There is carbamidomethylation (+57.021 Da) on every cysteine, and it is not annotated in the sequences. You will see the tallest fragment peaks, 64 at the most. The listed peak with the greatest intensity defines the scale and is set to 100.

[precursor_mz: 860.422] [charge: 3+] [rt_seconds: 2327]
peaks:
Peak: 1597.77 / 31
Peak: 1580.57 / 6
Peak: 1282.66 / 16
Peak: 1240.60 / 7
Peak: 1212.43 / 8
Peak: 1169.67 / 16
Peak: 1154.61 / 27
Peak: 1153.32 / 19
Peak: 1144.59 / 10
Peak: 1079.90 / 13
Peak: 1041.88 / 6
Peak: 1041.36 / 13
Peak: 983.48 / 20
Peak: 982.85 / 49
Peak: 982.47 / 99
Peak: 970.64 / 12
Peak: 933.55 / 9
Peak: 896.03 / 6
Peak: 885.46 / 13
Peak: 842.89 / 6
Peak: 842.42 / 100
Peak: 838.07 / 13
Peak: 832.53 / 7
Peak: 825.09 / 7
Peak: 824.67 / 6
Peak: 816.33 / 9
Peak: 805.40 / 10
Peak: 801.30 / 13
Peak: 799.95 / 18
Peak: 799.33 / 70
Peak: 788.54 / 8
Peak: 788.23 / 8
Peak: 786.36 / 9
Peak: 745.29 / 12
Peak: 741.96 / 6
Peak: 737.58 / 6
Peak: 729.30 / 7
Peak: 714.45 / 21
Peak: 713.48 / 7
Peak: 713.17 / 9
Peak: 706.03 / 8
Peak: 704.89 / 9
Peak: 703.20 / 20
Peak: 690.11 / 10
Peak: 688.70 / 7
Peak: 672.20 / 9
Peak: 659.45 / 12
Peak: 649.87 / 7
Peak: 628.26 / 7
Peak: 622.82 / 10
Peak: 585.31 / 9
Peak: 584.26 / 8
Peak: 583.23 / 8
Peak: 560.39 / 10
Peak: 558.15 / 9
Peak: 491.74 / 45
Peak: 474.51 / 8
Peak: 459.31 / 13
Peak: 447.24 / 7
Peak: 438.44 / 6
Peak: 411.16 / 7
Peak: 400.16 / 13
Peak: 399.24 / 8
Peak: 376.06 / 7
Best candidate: GKGQQSQQQAQQQGDPPPMTAIQK (confidence 0.99)
Modified residues: none | Chemical formula: C106H175N35O38S | Calculated monoisotopic mass: 2578.2558 Da | Explained intensity: 56% | Bond coverage: 13 of 23 | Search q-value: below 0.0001 | From protein: Eukaryotic peptide chain release factor GTP-binding subunit (AB1Y20_011655, A0AB34IKF1) | Location: 163-186 | Precursor neutral mass: 2578.244 Da
Ion assignments:
459.31: y4
560.39: y5
788.54: y7
885.46: y8
982.47: y9
491.74: y9^2
1154.61: y11
1282.66: y12
805.40: y15^2
933.55: y17^2
714.45: b7
842.42: b8
970.64: b9
1169.67: b11
585.31: b11^2
713.17: b13^2
741.96: b14^2
1597.77: b15
799.33: b15^2
1153.32: b22^2
1041.36: y19^2 or b10

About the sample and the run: Sample organism: Prymnesium parvum. Sample conditions: strain: 12B1; material: lyophilized cell pellet; extract: tryptic peptides (urea/SDS lysate). Digestion of the proteins employed trypsin. Tandem mass spectra were obtained on Orbitrap Fusion by means of CID fragmentation. MS2 resolution: low (0.5 m/z tolerance).